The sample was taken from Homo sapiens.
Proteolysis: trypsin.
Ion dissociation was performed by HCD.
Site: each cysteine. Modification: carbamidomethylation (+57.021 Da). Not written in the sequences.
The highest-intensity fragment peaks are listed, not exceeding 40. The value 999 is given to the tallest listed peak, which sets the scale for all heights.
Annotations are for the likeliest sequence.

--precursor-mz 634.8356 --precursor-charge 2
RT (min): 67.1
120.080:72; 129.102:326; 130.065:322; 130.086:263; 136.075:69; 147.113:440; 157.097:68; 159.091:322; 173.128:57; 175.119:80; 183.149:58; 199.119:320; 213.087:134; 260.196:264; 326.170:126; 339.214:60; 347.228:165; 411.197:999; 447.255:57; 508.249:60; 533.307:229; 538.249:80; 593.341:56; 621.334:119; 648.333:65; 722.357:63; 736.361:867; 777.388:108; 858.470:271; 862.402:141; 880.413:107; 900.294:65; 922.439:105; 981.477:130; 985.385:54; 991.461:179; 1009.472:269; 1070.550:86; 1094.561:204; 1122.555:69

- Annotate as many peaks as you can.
  129.102	y1-H2O+
130.086	y1-NH3+
147.113	y1+
159.091	imm. W
199.119	b1+
213.087	int. PD
260.196	y2+
326.170	int. DPI
347.228	y3+
411.197	b3+
508.249	b4+
533.307	y4+
538.249	int. PDPID
593.341	a5+
621.334	b5+
648.333	y5+
736.361	b6+
858.470	y7+
922.439	b7+
981.477	a8+
991.461	b8-H2O+
1009.472	b8+
1070.550	y9+
1094.561	a9+
1122.555	b9+

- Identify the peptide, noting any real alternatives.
  * (+42.01)-RPDPIDWSLK | 0.99